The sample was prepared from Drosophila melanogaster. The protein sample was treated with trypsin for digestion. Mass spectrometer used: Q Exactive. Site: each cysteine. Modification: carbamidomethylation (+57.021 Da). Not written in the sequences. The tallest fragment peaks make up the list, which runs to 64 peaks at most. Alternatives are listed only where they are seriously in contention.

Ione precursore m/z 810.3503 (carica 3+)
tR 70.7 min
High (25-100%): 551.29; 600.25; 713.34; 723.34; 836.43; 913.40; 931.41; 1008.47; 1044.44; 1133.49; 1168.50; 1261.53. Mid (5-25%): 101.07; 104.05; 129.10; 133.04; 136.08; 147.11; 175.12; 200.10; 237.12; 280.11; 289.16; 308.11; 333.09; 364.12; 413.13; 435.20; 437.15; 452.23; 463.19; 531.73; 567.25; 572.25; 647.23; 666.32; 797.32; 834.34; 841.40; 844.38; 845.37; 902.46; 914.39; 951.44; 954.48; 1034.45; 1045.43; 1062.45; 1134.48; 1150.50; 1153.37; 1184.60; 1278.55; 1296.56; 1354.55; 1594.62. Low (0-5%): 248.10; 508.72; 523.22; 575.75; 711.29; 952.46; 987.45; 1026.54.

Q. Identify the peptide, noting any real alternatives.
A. (pyro)-QDHVHIMSMAQCGDLGDVYNR, 99%

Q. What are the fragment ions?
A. 175.12 [y1]; 289.16 [y2]; 452.23 [y3]; 551.29 [y4]; 666.32 [y5]; 723.34 [y6]; 836.43 [y7]; 951.44 [y8]; 1008.47 [y9]; 1168.50 [y10]; 1296.56 [y11]; 364.12 [b3]; 463.19 [b4]; 600.25 [b5]; 713.34 [b6]; 844.38 [b7]; 931.41 [b8]; 1062.45 [b9]; 531.73 [b9++]; 1133.49 [b10]; 567.25 [b10++]; 711.29 [b12++]; 435.20 [y3-NH3]; 1150.50 [y10-H2O]; 575.75 [y10-H2O++]; 1278.55 [y11-H2O]; 913.40 [b8-H2O]; 1044.44 [b9-H2O]; 1045.43 [b9-NH3]; 523.22 [b9-NH3++]; 572.25 [a5]; 1034.45 [a9]; 200.10 [internal-AQ]; 333.09 [internal-CGD]; 101.07 [immonium Q]; 104.05 [immonium M]; 133.04 [immonium C(cam)]; 136.08 [immonium Y]